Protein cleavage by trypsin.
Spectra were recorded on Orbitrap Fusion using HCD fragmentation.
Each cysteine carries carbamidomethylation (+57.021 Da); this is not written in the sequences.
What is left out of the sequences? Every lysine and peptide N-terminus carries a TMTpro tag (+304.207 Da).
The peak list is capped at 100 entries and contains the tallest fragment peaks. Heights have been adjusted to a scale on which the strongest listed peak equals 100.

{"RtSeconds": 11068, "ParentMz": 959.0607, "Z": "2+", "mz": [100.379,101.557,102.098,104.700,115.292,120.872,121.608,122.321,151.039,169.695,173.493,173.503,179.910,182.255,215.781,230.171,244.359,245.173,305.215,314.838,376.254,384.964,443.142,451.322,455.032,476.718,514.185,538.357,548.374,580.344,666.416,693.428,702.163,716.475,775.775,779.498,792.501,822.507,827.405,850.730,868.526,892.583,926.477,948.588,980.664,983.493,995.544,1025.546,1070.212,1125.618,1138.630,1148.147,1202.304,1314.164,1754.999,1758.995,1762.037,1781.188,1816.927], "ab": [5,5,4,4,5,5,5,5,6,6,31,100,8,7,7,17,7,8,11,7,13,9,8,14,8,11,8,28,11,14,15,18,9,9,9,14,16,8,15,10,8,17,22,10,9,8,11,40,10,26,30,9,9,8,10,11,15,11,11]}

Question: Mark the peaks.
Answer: 451.32 y_1, 538.36 y_2, 666.42 y_3, 779.50 y_4, 892.58 y_5, 376.25 b_1, 827.41 b_4, 926.48 b_5, 1025.55 b_6, 1138.63 b_7, 305.22 whole tag

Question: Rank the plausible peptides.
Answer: AYQCVVLLQSK [99%]
Likely co-fragmented peptide: GFALVGVGSEASSK/2 at m/z 959.05, with 580.34 b_3, 693.43 b_4, 792.50 b_5, 948.59 b_7, 1125.62 y_9